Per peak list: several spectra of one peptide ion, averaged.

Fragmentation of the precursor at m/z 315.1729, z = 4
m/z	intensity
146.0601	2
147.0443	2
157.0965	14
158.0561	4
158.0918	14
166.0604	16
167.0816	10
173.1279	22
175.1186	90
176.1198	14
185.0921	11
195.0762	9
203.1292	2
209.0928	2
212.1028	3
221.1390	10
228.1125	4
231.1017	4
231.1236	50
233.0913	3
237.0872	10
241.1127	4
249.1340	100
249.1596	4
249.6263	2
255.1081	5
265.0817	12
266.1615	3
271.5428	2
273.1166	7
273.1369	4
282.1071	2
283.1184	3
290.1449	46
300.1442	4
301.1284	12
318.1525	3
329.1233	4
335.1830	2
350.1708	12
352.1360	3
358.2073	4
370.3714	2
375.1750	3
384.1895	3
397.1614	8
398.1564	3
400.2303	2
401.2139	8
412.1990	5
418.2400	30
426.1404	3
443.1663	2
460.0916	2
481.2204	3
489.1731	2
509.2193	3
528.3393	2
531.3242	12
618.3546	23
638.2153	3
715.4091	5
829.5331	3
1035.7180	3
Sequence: KHYNPSLKDR
Confidence: 99%
Modifications: none | Calculated monoisotopic mass: 1256.6626 Da | Share of listed intensity explained: 62% | Cleavages seen: 7 of 9 | Stretches of unproven order: K1-H2, Y3-N4
Fragment annotation: int(PS-28) 157.10, y1-17 158.09, int(PS-18) 167.08, y1 175.12, y1 iso1 176.12, int(PS) 185.09, int(NP) 212.10, b2-17 249.13, b2 266.16, y2-17 273.12, int(HY-28) 273.14, y2 290.14, int(HY) 301.13, y6^2 358.21, y3-18 400.23, b3-17 412.20, y3 418.24, y4 531.32, y5 618.35, y6 715.41

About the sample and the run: For these spectra the fragmentation method was HCD.